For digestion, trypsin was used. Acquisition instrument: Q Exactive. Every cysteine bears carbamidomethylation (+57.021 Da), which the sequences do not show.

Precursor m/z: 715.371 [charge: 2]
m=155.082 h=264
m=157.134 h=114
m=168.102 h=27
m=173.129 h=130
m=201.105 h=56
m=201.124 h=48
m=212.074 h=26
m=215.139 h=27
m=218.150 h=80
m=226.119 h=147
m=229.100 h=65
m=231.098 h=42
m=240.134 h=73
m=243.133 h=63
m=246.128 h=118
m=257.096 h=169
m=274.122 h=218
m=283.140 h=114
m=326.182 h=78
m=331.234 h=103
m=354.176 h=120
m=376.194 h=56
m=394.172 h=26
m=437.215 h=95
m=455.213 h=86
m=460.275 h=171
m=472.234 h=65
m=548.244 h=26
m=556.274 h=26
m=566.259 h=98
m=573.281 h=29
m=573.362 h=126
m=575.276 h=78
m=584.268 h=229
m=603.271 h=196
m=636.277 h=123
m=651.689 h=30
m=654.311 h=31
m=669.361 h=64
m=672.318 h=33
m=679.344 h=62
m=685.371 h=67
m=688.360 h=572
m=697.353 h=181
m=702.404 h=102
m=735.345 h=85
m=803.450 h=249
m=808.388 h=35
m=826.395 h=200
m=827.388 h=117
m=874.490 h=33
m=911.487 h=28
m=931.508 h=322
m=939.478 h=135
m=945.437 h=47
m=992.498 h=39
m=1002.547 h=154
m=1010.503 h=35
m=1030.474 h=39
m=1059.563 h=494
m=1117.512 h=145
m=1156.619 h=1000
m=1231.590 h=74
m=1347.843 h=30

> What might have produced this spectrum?
LCPGAGATEIELAK
Probability: 99%
Alternatives: none

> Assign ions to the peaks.
y12 at 1156.619; y11 at 1059.563; y9 at 931.508; internal PG at 155.082; y7 at 803.450; b2 at 274.122; y4 at 460.275; y10 at 1002.547; internal PGA at 226.119; y5 at 573.362; internal PGAGA at 354.176; a2 at 246.128; internal PGAG at 283.140; y3 at 331.234; y6 at 702.404; y2 at 218.150; y6-NH3 at 685.371; internal EI at 243.133; y2-NH3 at 201.124; internal TE at 231.098; y8 at 874.490; internal EI-CO at 215.139

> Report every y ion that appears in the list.
y2, y3, y4, y5, y6, y7, y8, y9, y10, y11 and y12.